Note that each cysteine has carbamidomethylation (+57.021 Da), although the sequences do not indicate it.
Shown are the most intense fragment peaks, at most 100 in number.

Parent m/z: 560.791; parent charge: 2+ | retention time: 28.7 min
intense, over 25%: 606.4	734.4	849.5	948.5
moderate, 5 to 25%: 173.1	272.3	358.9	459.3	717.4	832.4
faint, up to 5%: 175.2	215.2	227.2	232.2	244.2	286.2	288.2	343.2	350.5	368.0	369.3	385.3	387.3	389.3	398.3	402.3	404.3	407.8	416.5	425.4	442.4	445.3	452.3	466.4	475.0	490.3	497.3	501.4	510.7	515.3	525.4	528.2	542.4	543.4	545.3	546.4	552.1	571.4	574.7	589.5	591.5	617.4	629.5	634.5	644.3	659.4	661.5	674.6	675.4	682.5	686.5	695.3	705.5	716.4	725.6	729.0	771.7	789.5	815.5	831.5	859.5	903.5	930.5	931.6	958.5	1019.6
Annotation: y1 (175.2) | y3 (402.3) | y4 (459.3) | y5 (606.4) | y6 (734.4) | y6 2+ (368.0) | y7 (849.5) | y7 2+ (425.4) | y8 (948.5) | y8 2+ (475.0) | y9 (1019.6) | b2 (173.1) | b3 (272.3) | b4 (387.3) | b5 (515.3) | y6-NH3 (717.4) | y7-H2O (831.5) | y7-NH3 (832.4) | y8-NH3 (931.6) | a3 (244.2)
Top hit: TAVDQFGNIR, 0.99
Modified residues: none
Explained intensity: 78%
Backbone bonds with an ion: 8 of 9
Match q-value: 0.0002
Precursor neutral mass: 1119.567 Da

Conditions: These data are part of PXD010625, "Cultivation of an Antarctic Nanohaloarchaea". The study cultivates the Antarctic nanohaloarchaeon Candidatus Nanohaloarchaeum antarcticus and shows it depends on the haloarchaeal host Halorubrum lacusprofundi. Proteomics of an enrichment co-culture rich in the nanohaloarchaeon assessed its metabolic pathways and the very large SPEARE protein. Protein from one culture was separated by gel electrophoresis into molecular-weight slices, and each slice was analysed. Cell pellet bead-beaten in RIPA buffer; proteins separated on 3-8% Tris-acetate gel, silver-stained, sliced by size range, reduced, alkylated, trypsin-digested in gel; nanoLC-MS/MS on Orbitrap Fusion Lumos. Conditions of this sample: run type: fraction series; organism: Candidatus Nanohaloarchaeum antarcticus with Halorubrum lacusprofundi (enrichment co-culture); material: cells (whole cell protein extract); extract: SDS-PAGE gel slice, in-gel trypsin digest; fraction: gel slice 95-175 kDa. Digestion was done with trypsin. Instrument used: Orbitrap Fusion Lumos. The fragment scans are low resolution (about ±0.5 m/z).